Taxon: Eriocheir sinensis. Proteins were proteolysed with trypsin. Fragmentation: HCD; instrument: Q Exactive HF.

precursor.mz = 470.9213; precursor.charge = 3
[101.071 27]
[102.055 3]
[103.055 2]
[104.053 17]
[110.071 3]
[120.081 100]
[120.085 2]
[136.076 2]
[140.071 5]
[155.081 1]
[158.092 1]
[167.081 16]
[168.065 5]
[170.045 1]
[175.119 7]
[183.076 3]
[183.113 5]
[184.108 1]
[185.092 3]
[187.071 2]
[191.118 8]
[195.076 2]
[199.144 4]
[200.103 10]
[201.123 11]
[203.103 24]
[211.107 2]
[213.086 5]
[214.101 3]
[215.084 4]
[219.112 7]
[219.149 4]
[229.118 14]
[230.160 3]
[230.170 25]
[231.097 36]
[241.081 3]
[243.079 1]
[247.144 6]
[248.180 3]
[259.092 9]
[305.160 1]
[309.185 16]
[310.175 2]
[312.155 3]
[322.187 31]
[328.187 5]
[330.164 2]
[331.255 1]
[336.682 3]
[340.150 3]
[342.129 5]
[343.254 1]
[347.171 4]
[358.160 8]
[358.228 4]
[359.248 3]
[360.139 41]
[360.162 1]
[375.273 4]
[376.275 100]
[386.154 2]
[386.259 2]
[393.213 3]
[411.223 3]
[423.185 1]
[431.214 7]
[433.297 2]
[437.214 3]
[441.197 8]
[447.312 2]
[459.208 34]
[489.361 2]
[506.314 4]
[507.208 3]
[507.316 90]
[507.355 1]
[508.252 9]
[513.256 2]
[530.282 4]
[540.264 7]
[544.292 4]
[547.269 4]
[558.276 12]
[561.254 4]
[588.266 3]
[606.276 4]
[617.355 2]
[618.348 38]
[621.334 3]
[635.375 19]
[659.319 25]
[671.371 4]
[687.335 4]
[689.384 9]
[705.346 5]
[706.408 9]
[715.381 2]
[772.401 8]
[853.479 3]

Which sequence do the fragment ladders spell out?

The uncharged mass of the precursor at m/z 470.9213 (3+) is 1409.742 Da.

y-ion ladder, read starting at the C-terminus, from H2O plus a proton (19.018):
y1 376.275: +357.257 = K(+229.16)
y2 507.316: +131.041 = M
y3 635.375: +128.059 = Q
y4 706.408: +71.033 = A
y5 853.479: +147.071 = F
From the final y ion to the full peptide (MH+): 557.27 = a gap of unknown composition

Start at 1.007 (a proton) and follow the b series from the N-terminus:
b2 231.097: +230.090 = a gap that may be E + T, or M + V (this step gives no order)
b3 360.139: +129.042 = E
b4 459.208: +99.069 = V
b5 558.276: +99.068 = V
b6 705.346: +147.070 = F

Sequence with mass gaps: <230.090>EVVFAQMK(tmt).

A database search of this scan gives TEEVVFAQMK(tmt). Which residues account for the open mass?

TE weighs 230.090, for the gap of 230.090.
The whole peptide comes to 1409.743 Da, against 1409.742 measured.

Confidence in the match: 99%
Explained peaks:
- 101.071: imm. Q
- 102.055: imm. E
- 104.053: imm. M
- 120.081: imm. F
- 191.118: internal-FA-CO
- 199.144: internal-VV
- 200.103: internal-AQ
- 201.123: internal-EV-CO
- 203.103: a2
- 211.107: internal-EV-H2O
- 213.086: b2-H2O
- 219.112: internal-FA
- 219.149: internal-VF-CO
- 229.118: internal-EV
- 230.170: whole tag
- 231.097: b2
- 241.081: internal-EE-H2O
- 247.144: internal-VF
- 259.092: internal-EE
- 310.175: internal-EVV-H2O
- 328.187: internal-EVV
- 340.150: internal-EEV-H2O
- 342.129: b3-H2O
- 347.171: internal-FAQ
- 358.160: internal-EEV
- 359.248: y1-NH3
- 360.139: b3
- 376.275: y1
- 431.214: a4
- 441.197: b4-H2O
- 459.208: b4
- 507.316: y2
- 530.282: a5
- 540.264: b5-H2O
- 558.276: b5
- 618.348: y3-NH3
- 635.375: y3
- 687.335: b6-H2O
- 689.384: y4-NH3
- 705.346: b6
- 706.408: y4
- 853.479: y5